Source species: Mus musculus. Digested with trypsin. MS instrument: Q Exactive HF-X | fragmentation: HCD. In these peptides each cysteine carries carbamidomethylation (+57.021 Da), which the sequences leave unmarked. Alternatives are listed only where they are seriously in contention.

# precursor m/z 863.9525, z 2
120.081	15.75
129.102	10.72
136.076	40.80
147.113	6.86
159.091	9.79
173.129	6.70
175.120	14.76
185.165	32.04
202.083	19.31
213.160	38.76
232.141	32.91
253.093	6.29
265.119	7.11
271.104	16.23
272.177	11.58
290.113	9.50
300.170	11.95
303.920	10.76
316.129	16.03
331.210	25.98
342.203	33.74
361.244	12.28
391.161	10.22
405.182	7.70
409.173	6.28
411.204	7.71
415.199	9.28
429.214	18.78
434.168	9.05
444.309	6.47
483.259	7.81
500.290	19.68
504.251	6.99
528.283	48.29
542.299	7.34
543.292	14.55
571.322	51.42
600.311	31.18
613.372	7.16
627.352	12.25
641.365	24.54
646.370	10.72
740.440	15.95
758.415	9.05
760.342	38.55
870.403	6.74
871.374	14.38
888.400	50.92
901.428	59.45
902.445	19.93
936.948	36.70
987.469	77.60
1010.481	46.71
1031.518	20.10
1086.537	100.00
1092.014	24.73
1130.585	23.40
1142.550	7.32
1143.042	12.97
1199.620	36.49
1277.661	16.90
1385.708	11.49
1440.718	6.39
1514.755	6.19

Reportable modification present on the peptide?
No, none.

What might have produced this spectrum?
LVEWIVVQCGPDVGR
Assignment confidence: 99%
Other contenders: none close

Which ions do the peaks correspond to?
1086.54 = y10, 987.47 = y9, 888.40 = y8, 528.28 = b4, 213.16 = b2, 760.34 = y7, 1199.62 = y11, 342.20 = b3, 232.14 = y2, 185.17 = a2, 600.31 = y6, 331.21 = y3, 641.37 = b5, 500.29 = a4, 429.21 = y4-NH3, 316.13 = internal EW, 740.44 = b6, 175.12 = y1, 543.29 = y5, 871.37 = y8-NH3, 300.17 = internal WI, 272.18 = internal WI-CO, 1385.71 = y12, 159.09 = immonium W, 415.20 = internal VEW, 613.37 = a5, 1514.76 = y13

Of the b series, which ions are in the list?
b2, b3, b4, b5 and b6.